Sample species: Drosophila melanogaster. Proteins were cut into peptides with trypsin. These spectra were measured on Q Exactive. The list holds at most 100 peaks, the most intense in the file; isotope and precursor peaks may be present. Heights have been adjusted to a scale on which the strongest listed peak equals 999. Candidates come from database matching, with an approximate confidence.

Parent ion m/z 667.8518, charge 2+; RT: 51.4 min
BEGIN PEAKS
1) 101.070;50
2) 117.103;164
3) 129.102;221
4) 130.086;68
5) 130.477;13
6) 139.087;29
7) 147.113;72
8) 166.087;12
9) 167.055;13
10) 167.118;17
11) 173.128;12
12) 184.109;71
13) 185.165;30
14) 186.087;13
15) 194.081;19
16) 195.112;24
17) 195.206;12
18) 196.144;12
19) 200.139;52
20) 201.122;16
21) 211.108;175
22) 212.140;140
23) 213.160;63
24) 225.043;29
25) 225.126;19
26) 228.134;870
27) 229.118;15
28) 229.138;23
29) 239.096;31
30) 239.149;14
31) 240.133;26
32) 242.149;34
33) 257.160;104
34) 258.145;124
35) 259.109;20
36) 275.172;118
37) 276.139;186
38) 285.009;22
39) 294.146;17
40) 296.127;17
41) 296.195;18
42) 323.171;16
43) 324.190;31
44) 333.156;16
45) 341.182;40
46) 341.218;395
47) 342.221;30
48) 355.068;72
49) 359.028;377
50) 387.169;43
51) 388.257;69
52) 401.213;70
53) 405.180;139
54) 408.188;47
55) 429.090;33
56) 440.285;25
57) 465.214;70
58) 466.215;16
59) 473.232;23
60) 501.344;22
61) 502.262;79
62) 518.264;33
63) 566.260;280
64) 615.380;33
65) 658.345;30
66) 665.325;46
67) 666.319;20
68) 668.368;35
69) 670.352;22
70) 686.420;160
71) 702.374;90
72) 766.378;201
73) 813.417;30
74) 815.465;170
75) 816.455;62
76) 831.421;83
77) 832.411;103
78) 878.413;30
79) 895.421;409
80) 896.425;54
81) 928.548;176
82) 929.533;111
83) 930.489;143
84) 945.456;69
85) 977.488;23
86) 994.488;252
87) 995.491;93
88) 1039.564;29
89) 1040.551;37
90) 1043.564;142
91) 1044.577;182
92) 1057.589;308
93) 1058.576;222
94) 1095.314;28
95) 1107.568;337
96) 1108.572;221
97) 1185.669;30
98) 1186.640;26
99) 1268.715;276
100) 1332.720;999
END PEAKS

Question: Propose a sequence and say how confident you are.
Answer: VQLVETVTGNM[Oxidation]K
Reliability: high

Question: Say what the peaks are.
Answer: imm. Q = 101.070; y(1)-H2O = 129.102; y(1)-NH3 = 130.086; y(1) = 147.113; a(2) = 200.139; b(2)-NH3 = 211.108; b(2) = 228.134; b(2) 13C = 229.138; internal VTG-H2O = 240.133; internal VTG = 258.145; y(2)-H2O = 276.139; y(2) = 294.146; b(3)-NH3 = 324.190; b(3) = 341.218; b(3) 13C = 342.221; y(4)-CH4SO = 401.213; y(3) = 408.188; b(4) = 440.285; y(4) = 465.214; y(4) 13C = 466.215; y(5)-CH4SO = 502.262; y(5) = 566.260; y(6) = 665.325; y(7)-CH4SO = 702.374; y(7) = 766.378; y(8)-CH4SO = 831.421; y(8) = 895.421; y(8) 13C = 896.425; y(9)-CH4SO = 930.489; y(9) = 994.488; y(9) 13C = 995.491; y(10) = 1107.568; y(10) 13C = 1108.572

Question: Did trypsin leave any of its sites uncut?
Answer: There are none.

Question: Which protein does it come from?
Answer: Male fertility factor kl3 (kl-3, A8Y5B7), residues 3707 to 3718.

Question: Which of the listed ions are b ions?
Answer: b2, b3 and b4.